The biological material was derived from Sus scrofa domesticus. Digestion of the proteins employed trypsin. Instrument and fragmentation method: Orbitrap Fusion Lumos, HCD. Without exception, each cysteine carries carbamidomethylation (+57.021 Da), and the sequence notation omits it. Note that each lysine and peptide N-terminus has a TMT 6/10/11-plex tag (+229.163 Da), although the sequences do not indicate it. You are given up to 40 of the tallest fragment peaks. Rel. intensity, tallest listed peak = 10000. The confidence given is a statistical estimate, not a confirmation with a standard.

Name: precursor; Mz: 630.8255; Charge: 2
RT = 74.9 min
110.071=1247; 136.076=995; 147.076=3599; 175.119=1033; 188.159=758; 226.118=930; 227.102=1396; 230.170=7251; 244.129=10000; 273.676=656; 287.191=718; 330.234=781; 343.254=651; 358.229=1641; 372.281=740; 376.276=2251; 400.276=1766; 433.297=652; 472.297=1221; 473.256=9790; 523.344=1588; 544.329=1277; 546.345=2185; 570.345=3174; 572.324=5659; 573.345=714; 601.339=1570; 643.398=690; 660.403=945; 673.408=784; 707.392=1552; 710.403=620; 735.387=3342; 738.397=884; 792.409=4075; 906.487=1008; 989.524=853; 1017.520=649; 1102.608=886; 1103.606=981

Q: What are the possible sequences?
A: QDVYGPQPQ
Assignment confidence: 0.99

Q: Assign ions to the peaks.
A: immonium Y (136.076); y1 (147.076); y2-H2O (226.118); y2-NH3 (227.102); whole tag (230.170); y2 (244.129); a1 (330.234); b1 (358.229); b2 (473.256); a3 (544.329); b3 (572.324); a4 (707.392); b4 (735.387); b5 (792.409); a7 (989.524); b7 (1017.520)

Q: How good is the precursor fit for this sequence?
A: We calculate m/z 630.8247, so the error is +1.2 ppm.